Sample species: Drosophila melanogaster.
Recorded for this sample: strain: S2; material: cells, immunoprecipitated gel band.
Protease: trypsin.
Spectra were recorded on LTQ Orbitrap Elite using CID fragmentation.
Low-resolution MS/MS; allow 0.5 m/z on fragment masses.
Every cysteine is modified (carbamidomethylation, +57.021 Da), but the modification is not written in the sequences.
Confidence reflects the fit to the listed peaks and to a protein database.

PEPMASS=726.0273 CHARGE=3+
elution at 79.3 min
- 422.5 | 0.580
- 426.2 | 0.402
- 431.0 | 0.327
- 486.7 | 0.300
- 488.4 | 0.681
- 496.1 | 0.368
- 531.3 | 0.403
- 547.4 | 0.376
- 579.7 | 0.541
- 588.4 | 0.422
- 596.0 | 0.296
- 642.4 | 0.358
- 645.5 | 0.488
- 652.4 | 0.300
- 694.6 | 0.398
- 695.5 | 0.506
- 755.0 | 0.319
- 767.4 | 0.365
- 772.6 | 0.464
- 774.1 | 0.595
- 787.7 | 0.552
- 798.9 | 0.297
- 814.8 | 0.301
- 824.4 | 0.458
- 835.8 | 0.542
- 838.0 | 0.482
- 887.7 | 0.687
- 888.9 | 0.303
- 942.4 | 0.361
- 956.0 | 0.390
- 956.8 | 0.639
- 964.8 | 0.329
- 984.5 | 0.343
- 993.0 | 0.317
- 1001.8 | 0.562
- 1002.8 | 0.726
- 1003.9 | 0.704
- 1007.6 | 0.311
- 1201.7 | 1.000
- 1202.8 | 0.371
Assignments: 431.0: b7++ or b11+++, 488.4: b8++, 531.3: y4, 588.4: b10++, 645.5: b11++, 772.6: y6, 887.7: y7 or y15++, 956.0: y16++, 1001.8: b17++ or y8, 1201.7: y10, 1202.8: y10 iso1
First choice: HKHSQELN(deam)SINDQLENLR
Estimated probability: 60%
Other candidates: HKHSQ(deam)ELNSINDQLENLR (prob. 15%); HKHSQELNSIN(deam)DQLENLR (prob. 5%)
Localization is not certain.
Precursor neutral mass: 2175.060 Da